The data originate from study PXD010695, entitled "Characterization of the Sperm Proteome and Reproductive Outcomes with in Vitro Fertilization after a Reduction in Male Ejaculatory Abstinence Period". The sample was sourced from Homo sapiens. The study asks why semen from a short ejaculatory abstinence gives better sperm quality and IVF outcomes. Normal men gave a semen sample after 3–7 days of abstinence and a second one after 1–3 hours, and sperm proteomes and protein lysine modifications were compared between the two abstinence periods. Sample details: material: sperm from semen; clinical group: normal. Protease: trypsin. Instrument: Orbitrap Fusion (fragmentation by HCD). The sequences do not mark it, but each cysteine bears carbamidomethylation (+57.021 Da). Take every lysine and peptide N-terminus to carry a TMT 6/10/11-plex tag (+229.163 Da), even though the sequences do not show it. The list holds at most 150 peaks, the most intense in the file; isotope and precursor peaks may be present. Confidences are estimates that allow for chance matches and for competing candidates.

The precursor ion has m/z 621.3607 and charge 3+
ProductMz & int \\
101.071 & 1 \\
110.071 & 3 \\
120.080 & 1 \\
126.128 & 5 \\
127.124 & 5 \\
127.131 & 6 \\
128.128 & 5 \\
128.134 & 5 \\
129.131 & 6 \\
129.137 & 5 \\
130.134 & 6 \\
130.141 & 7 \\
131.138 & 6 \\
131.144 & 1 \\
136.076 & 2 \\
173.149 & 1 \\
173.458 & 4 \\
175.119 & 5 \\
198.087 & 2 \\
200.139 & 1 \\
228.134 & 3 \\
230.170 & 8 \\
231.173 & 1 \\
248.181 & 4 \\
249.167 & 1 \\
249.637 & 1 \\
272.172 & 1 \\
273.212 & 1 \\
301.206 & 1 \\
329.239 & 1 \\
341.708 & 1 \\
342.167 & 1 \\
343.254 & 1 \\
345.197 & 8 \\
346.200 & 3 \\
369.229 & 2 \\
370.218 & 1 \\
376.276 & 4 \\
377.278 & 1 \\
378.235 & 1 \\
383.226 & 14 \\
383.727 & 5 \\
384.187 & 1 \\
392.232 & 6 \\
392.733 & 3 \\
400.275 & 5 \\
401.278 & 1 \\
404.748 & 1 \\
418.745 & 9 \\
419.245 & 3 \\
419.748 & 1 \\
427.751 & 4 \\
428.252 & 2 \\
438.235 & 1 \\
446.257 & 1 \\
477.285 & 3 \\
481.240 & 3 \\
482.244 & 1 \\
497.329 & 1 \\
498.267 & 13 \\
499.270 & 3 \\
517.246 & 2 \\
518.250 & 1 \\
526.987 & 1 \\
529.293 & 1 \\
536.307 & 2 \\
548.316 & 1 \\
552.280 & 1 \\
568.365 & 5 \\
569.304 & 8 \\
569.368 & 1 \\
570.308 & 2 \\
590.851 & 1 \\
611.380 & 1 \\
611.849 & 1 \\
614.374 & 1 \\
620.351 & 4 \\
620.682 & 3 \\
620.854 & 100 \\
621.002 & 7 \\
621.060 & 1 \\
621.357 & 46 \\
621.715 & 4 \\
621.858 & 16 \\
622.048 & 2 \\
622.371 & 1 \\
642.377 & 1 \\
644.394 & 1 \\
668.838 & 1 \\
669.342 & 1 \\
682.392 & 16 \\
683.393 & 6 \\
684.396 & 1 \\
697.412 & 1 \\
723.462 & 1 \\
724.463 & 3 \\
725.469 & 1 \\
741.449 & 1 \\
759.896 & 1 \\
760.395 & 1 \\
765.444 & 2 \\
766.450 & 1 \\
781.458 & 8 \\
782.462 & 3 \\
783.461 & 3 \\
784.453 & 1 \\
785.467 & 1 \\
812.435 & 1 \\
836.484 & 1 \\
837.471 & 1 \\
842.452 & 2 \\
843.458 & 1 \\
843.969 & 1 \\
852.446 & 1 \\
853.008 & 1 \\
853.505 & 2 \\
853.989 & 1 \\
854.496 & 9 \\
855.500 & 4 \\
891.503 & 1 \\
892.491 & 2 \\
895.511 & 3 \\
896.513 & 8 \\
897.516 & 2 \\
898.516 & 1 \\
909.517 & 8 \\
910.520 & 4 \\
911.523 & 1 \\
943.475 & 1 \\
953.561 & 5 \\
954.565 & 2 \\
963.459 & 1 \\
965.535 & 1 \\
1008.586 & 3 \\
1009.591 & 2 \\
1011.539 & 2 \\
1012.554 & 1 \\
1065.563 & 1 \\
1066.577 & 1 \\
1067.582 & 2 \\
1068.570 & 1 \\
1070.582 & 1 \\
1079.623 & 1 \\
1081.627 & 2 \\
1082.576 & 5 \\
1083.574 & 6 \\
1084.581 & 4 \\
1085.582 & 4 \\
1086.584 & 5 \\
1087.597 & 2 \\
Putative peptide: VAPANTAVQVIAPPER
Probability: 0.99
Modified residues: only the fixed ones; Matched intensity: 36%; Cleavages seen: 12 of 15; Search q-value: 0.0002; Organism: Homo sapiens; Neutral mass: 1861.060 Da; Stretches of unproven order: N5-T6, P13-E15
Assignments: 175.119 -> y1; 498.267 -> y4; 249.637 -> y4(2+); 569.304 -> y5; 682.392 -> y6; 781.458 -> y7; 909.517 -> y8; 1008.586 -> y9; 1079.623 -> y10; 329.239 -> b1; 400.275 -> b2; 497.329 -> b3; 568.365 -> b4; 783.461 -> b6; 854.496 -> b7; 953.561 -> b8; 1081.627 -> b9; 384.187 -> y3-NH3; 481.240 -> y4-NH3; 552.280 -> y5-NH3; 891.503 -> y8-H2O; 892.491 -> y8-NH3; 446.257 -> y8-H2O(2+); 765.444 -> b6-H2O; 836.484 -> b7-H2O; 837.471 -> b7-NH3; 101.071 -> Q immonium; 230.170 -> tag ion; 126.128 -> tag reporter; 127.124 -> tag reporter; 127.131 -> tag reporter; 128.128 -> tag reporter; 128.134 -> tag reporter; 129.131 -> tag reporter; 129.137 -> tag reporter; 130.134 -> tag reporter; 130.141 -> tag reporter; 131.138 -> tag reporter; 131.144 -> tag reporter; 231.173 -> tag ion 13C; 401.278 -> b2 13C; 482.244 -> y4-NH3 13C; 499.270 -> y4 13C; 569.368 -> b4 13C; 570.308 -> y5 13C; 683.393 -> y6 13C; 684.396 -> y6 13C2; 766.450 -> b6-H2O 13C; 782.462 -> y7 13C; 855.500 -> b7 13C; 910.520 -> y8 13C; 911.523 -> y8 13C2; 954.565 -> b8 13C; 1009.591 -> y9 13C